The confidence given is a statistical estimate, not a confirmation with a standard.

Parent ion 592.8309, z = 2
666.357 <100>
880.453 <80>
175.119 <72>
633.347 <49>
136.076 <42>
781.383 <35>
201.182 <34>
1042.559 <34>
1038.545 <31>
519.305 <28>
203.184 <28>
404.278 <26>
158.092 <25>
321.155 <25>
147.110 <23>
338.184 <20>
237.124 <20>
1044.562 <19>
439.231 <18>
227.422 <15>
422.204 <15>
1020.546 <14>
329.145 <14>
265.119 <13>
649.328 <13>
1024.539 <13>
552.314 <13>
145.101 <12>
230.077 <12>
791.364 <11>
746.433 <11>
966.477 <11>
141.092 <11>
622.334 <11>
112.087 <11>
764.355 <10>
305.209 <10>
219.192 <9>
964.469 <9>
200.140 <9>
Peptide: (itraq8)-VDNLTYR (99%)
PTMs: an iTRAQ 8-plex tag on the N-terminus; Formula: C45[13C]7H85N14[15N]O16; Error: -2.7 ppm; Protein's organism: Capra hircus; Measured neutral mass: 1183.647 Da; Residues the ladder does not order: none
Peaks accounted for: 112.087 is Imm-R-NH3 | 136.076 is Imm-Y | 158.092 is y1-NH3 | 175.119 is y1 | 230.077 is int DN | 237.124 is int TY-CO | 265.119 is int TY | 321.155 is y2-NH3 | 338.184 is y2 | 404.278 is b1 | 422.204 is y3-NH3 | 439.231 is y3 | 519.305 is b2 | 552.314 is y4 | 633.347 is b3 | 649.328 is y5-NH3 | 666.357 is y5 | 746.433 is b4 | 764.355 is y6-NH3 | 781.383 is y6

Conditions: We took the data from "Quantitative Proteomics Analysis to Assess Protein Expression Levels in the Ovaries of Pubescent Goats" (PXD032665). The biological material was derived from Capra hircus. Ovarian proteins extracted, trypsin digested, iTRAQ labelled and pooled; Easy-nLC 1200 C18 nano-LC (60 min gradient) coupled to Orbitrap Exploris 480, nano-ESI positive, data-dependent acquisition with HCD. Conditions of this sample: strain: Anhui white goat; material: ovary; itraq mix: prepubertal and pubertal ovaries. The peptides result from digestion with trypsin.